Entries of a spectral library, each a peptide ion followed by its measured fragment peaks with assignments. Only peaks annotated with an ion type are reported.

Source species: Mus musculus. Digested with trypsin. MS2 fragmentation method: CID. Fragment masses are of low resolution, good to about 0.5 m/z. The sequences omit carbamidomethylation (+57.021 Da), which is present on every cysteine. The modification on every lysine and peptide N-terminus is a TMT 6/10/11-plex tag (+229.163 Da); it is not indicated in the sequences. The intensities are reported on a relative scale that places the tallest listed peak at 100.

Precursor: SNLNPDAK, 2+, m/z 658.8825
317.09|4 "b1"
376.16|6 "y1"
431.10|8 "b2"
447.17|100 "y2"
448.13|9 "y2 M+1"
516.09|7 "a3"
544.11|18 "b3"
545.02|4 "b3 M+1"
630.18|6 "a4"
641.12|9 "b4-NH3 or y4-H2O"
649.98|51 "prec-H2O 2+"
773.20|16 "y5"
774.20|2 "y5 M+1"
870.27|83 "b6"
886.18|4 "y6"
941.22|6 "b7"
1000.28|5 "y7"
Probability: 0.98

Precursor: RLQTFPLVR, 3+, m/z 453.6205
175.07|20 "y1"
242.68|6 "y4 2+"
387.25|3 "y3"
438.22|21 "b5 2+"
447.73|30 "prec-H2O 3+"
482.30|4 "b2-NH3"
484.27|48 "y4"
485.32|10 "y4 M+1"
486.99|12 "b6 2+"
543.46|100 "b7 2+"
592.98|91 "b8 2+"
631.29|10 "y5"
732.32|4 "y6"
Probability: 0.99

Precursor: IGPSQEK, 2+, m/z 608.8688
315.28|18 "a1"
343.25|33 "b1"
376.20|19 "y1"
400.19|18 "b2"
401.10|2 "b2 M+1"
437.73|2 "y6 2+"
505.09|11 "y2"
599.96|36 "prec-H2O 2+"
633.26|5 "y3"
712.22|5 "b5"
720.27|5 "y4"
813.37|2 "a6"
817.29|27 "y5"
818.28|2 "y5 M+1"
841.24|16 "b6"
874.42|100 "y6"
Probability: 0.99